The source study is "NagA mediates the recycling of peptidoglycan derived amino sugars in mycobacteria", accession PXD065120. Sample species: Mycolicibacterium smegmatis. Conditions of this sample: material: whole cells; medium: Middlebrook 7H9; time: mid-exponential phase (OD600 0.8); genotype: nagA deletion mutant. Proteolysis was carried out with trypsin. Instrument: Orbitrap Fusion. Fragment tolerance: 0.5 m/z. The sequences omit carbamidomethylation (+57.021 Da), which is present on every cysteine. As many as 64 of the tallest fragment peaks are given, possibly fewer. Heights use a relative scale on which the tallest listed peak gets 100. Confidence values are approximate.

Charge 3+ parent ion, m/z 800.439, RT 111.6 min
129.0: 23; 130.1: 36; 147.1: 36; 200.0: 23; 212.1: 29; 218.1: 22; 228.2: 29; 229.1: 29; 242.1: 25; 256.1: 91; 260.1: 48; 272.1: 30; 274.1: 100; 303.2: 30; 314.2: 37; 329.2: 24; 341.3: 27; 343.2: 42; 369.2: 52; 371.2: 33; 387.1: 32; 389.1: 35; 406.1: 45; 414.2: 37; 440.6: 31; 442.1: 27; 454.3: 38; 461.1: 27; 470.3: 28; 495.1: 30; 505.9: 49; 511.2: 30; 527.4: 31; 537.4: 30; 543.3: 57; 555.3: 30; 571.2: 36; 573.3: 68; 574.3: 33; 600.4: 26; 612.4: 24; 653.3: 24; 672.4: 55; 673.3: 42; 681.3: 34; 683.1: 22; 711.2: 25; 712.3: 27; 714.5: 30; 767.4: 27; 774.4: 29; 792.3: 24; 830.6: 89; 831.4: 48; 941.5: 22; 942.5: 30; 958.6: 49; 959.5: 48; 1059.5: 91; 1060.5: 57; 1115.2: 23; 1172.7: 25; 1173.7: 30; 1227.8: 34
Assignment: DGTITGLAVEAGAAITQGTVIAEIK, probable, 90%
Chemical formula: C104H179N27O37
Backbone bonds with an ion: 12 of 24
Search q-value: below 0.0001
Measured neutral mass: 2398.295 Da
Stretches of unproven order: D1-T3, T5-G12, G18-T19, I21-A22
Assigned peaks:
129.0: 23 (y1-H2O); 130.1: 36 (none); 147.1: 36 (y1); 200.0: 23 (none); 212.1: 29 (none); 218.1: 22 (none); 228.2: 29 (none); 229.1: 29 (none); 242.1: 25 (y2-H2O); 256.1: 91 (none); 260.1: 48 (y2); 272.1: 30 (none); 274.1: 100 (b3); 303.2: 30 (none); 314.2: 37 (none); 329.2: 24 (none); 341.3: 27 (none); 343.2: 42 (none); 369.2: 52 (none); 371.2: 33 (none); 387.1: 32 (b4); 389.1: 35 (y3); 406.1: 45 (none); 414.2: 37 (none); 440.6: 31 (none); 442.1: 27 (y4-H2O); 454.3: 38 (none); 461.1: 27 (none); 470.3: 28 (b5-H2O); 495.1: 30 (none); 505.9: 49 (none); 511.2: 30 (none); 527.4: 31 (none); 537.4: 30 (none); 543.3: 57 (b12++); 555.3: 30 (none); 571.2: 36 (none); 573.3: 68 (y5); 574.3: 33 (y5 iso1); 600.4: 26 (none); 612.4: 24 (none); 653.3: 24 (none); 672.4: 55 (y6); 673.3: 42 (none); 681.3: 34 (none); 683.1: 22 (none); 711.2: 25 (b8-H2O); 712.3: 27 (b16-H2O++ or b8-NH3); 714.5: 30 (none); 767.4: 27 (none); 774.4: 29 (none); 792.3: 24 (none); 830.6: 89 (y8); 831.4: 48 (y8 iso1); 941.5: 22 (y9-NH3); 942.5: 30 (none); 958.6: 49 (y9); 959.5: 48 (none); 1059.5: 91 (y10); 1060.5: 57 (y10 iso1); 1115.2: 23 (none); 1172.7: 25 (y11); 1173.7: 30 (none); 1227.8: 34 (none)